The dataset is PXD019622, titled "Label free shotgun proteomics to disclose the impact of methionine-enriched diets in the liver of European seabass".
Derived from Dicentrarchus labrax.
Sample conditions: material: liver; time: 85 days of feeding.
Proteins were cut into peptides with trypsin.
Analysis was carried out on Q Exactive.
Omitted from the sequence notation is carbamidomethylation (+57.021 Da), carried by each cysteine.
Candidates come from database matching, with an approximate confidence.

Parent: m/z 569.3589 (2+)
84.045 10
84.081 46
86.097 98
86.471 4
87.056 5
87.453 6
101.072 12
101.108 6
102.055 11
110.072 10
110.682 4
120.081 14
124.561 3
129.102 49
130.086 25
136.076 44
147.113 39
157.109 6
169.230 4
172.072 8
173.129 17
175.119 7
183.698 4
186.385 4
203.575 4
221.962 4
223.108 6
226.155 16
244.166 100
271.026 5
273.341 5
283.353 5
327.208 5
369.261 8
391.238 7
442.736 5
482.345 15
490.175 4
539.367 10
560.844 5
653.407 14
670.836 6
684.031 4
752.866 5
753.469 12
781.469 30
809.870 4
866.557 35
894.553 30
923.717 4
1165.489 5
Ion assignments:
* 147.113 = y1
* 244.166 = y2
* 369.261 = b3
* 482.345 = b4
* 539.367 = b5
* 653.407 = b6
* 327.208 = b6++
* 781.469 = b7
* 391.238 = b7++
* 894.553 = b8
* 129.102 = y1-H2O
* 130.086 = y1-NH3
* 226.155 = y2-H2O
* 753.469 = a7
* 866.557 = a8
* 560.844 = precursor-NH3++
* 172.072 = internal-GN
* 84.045 = Imm-Q-NH3
* 84.081 = Imm-K-NH3
* 86.097 = Imm-L/I
* 87.056 = Imm-N
* 101.072 = Imm-Q
* 101.108 = Imm-K
Candidate sequences:
* RVLLGNQLPK, very high, 99%
Mods: none | Molecular formula: C51H92N16O13 | Calculated mass: 1136.7030 Da | Matched intensity: 74% | Backbone bonds with an ion: 7 of 9 | Stretches of unproven order: R1-L3